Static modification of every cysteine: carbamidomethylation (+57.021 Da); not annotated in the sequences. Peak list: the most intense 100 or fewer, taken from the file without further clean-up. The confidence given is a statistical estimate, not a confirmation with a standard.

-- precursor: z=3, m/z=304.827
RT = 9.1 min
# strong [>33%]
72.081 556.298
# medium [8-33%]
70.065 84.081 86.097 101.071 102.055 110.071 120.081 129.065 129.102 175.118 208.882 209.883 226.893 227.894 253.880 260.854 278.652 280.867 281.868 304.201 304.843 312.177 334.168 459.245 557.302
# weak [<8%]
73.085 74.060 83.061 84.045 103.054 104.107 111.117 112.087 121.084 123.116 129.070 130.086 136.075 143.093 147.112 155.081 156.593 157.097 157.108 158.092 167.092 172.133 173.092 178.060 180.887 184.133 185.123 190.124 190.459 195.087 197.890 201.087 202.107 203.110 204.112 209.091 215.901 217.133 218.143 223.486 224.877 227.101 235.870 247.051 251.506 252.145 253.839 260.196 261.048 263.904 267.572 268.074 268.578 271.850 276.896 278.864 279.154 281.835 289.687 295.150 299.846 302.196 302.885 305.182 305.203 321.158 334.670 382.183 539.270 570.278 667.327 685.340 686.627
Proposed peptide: VGAEPFHR
Confidence: secure, 99%
Could also be: none found
Elemental formula: C41H61N13O11
Calculated monoisotopic mass: 911.4613 Da
Share of listed intensity explained: 54%
Bonds covered: 6 of 7
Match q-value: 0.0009
Species: Mus musculus
Precursor neutral mass: 911.459 Da
Order not fixed by the main ion series: V1-G2
Marked peaks: 70.065 Imm-P; 72.081 Imm-V; 73.085 Imm-V 13C; 84.045 Imm-E-H2O; 101.071 int(GA-CO); 102.055 Imm-E; 110.071 Imm-H; 112.087 Imm-R-NH3; 120.081 Imm-F; 121.084 Imm-F 13C; 129.065 int(GA); 129.102 a2; 156.593 y2^2+; 157.097 b2; 157.108 y1-H2O; 158.092 y1-NH3; 173.092 int(AE-CO); 175.118 y1; 201.087 int(AE); 209.091 int(EP-H2O); 227.101 int(EP); 278.652 y4^2+; 279.154 y4^2+ 13C; 295.150 y2-NH3; 312.177 y2; 334.168 y5-H2O^2+; 334.670 y5-H2O^2+ 13C; 382.183 int(PFH); 459.245 y3; 539.270 y4-NH3; 556.298 y4; 557.302 y4 13C; 667.327 y5-H2O; 685.340 y5

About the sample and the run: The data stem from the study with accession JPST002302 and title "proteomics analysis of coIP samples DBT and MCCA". Sample species: Mus musculus. Digestion protease: trypsin. Spectra were recorded on Q Exactive using HCD fragmentation.